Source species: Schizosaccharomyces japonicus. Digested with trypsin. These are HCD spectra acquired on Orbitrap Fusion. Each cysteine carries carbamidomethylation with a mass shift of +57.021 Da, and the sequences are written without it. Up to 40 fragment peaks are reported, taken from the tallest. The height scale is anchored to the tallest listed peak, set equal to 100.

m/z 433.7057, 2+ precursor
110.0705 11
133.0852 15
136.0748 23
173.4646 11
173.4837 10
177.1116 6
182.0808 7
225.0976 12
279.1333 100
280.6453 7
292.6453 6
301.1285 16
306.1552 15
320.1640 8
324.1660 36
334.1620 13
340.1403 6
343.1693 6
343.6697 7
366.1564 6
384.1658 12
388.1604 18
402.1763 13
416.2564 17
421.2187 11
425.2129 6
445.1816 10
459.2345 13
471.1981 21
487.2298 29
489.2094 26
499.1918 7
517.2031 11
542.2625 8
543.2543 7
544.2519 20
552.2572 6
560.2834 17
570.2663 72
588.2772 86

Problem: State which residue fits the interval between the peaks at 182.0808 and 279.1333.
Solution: Observed 97.0525, residue mass 97.0528, matched to proline (P).

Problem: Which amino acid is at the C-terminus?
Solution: Y = tyrosine.

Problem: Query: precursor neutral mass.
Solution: 865.397 Da, calculated as (m/z − 1.00728) × 2.

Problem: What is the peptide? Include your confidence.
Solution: VSHYTPY (strong, 95%)

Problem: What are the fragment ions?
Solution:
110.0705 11 H immonium
133.0852 15 ?
136.0748 23 Y immonium
173.4646 11 ?
173.4837 10 ?
177.1116 6 ?
182.0808 7 y1
225.0976 12 int. SH
279.1333 100 y2
280.6453 7 ?
292.6453 6 ?
301.1285 16 int. HY
306.1552 15 b3-H2O
320.1640 8 ?
324.1660 36 b3
334.1620 13 b6-H2O++
340.1403 6 ?
343.1693 6 b6++
343.6697 7 ?
366.1564 6 ?
384.1658 12 int. HYT-H2O
388.1604 18 int. SHY
402.1763 13 int. HYT
416.2564 17 ?
421.2187 11 ?
425.2129 6 ?
445.1816 10 ?
459.2345 13 a4
471.1981 21 ?
487.2298 29 b4
489.2094 26 int. SHYT
499.1918 7 ?
517.2031 11 ?
542.2625 8 ?
543.2543 7 ?
544.2519 20 ?
552.2572 6 ?
560.2834 17 a5
570.2663 72 b5-H2O
588.2772 86 b5

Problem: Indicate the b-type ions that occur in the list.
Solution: b3, b4, b5 and b6.